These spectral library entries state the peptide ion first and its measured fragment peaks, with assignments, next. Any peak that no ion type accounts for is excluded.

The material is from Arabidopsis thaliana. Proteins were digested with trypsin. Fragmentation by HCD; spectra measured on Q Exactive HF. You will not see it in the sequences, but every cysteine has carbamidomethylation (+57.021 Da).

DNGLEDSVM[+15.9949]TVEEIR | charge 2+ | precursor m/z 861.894
* 175.120 → 539 [y1]
* 230.077 → 326 [b2]
* 269.088 → 102 [b3-H2O]
* 287.098 → 999 [b3]
* 288.203 → 150 [y2]
* 358.161 → 75 [int(LED)]
* 372.191 → 192 [a4]
* 400.183 → 288 [b4]
* 417.246 → 78 [y3]
* 511.213 → 91 [b5-H2O]
* 546.289 → 431 [y4]
* 645.357 → 93 [y5]
* 746.399 → 303 [y6]
* 893.441 → 439 [y7]
* 992.510 → 106 [y8]
* 1079.535 → 149 [y9]
* 1194.563 → 381 [y10]
* 1259.604 → 76 [y11-CH4SO]
* 1323.612 → 401 [y11]
Estimated probability: 99%

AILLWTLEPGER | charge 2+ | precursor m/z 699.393
* 157.134 → 282 [a2]
* 159.092 → 101 [immonium W]
* 175.119 → 51 [y1]
* 185.129 → 605 [b2]
* 199.180 → 90 [int(IL-CO)]
* 227.175 → 74 [int(IL)]
* 272.175 → 37 [int(LW-CO)]
* 288.135 → 32 [int(WT)]
* 298.212 → 999 [b3]
* 300.172 → 52 [int(LW)]
* 340.259 → 13 [int(ILL)]
* 383.207 → 18 [int(LWT-H2O)]
* 383.302 → 79 [a4]
* 401.215 → 12 [int(LWT)]
* 411.297 → 165 [b4]
* 413.253 → 19 [int(LLW)]
* 441.208 → 66 [y4-NH3]
* 458.235 → 587 [y4]
* 485.240 → 16 [y8-H2O²⁺]
* 494.249 → 29 [y8²⁺]
* 514.300 → 15 [int(LLWT)]
* 541.786 → 40 [y9-H2O²⁺]
* 569.272 → 15 [y5-H2O]
* 569.379 → 37 [a5]
* 587.278 → 230 [y5]
* 597.373 → 62 [b5]
* 598.333 → 34 [y10-H2O²⁺]
* 680.411 → 14 [b6-H2O]
* 783.397 → 16 [y7-H2O]
* 801.410 → 709 [y7]
* 969.485 → 62 [y8-H2O]
* 987.489 → 883 [y8]
* 1100.573 → 316 [y9]
* 1213.659 → 110 [y10]
Estimated probability: 99%

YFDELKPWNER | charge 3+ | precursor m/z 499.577
* 102.055 → 67 [immonium E]
* 120.081 → 367 [immonium F]
* 136.076 → 999 [immonium Y]
* 159.092 → 76 [immonium W]
* 175.119 → 66 [y1]
* 283.144 → 497 [a2]
* 311.138 → 51 [b2]
* 351.174 → 44 [y5²⁺]
* 358.162 → 26 [int(DEL)]
* 392.145 → 109 [int(FDE)]
* 415.219 → 55 [y6²⁺]
* 418.206 → 44 [y3]
* 593.800 → 139 [y9²⁺]
* 604.285 → 59 [y4]
* 667.332 → 100 [y10²⁺]
* 701.336 → 789 [y5]
* 829.433 → 88 [y6]
Estimated probability: 99%